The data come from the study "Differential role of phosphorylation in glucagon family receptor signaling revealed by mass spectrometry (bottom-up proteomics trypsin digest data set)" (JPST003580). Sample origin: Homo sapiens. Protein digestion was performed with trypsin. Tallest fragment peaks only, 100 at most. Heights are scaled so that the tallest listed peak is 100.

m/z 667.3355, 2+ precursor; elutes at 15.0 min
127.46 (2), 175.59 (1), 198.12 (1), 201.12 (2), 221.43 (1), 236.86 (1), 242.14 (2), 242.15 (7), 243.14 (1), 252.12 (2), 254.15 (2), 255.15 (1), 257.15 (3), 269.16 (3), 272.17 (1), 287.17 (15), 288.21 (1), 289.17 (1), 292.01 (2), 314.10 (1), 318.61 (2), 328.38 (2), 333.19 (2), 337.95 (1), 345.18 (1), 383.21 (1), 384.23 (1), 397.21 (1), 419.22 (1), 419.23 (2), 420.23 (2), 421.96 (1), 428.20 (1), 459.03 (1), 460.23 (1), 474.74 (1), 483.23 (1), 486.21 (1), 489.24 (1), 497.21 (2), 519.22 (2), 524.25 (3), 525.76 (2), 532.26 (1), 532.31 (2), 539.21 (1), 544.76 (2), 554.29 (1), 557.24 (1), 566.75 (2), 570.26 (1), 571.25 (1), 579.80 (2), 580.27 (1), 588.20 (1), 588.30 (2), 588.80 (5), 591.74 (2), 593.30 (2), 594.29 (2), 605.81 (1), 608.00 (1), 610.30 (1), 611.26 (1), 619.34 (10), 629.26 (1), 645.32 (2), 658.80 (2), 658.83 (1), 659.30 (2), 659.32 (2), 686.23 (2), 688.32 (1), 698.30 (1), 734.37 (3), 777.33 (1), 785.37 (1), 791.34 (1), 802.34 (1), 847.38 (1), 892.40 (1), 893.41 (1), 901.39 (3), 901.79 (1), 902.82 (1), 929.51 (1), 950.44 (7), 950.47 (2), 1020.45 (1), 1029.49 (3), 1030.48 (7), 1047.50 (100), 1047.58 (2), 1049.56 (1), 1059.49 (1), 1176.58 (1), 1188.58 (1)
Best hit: (+57.02)-TKPSEDSLSGQK, 0.85
Formula: C54H92N16O23; Precursor error: +3.2 ppm; Cleavages seen: 9 of 11; Taxon: Homo sapiens; Order taken from the database: S4-E5, S9-G10
What each peak is: {"y4": 419.23, "y5": 532.31, "y6": 619.34, "y7": 734.37, "y9": 950.44, "y10": 1047.50, "y10++": 524.25, "y11++": 588.30, "b2": 287.17, "b7": 802.34, "b10": 1059.49, "b11++": 594.29, "y10-H2O": 1029.49, "y10-NH3": 1030.48, "y11-NH3++": 579.80, "b2-H2O": 269.16, "b6-NH3": 698.30, "precursor-NH3++": 658.83, "internal SLSG": 345.18}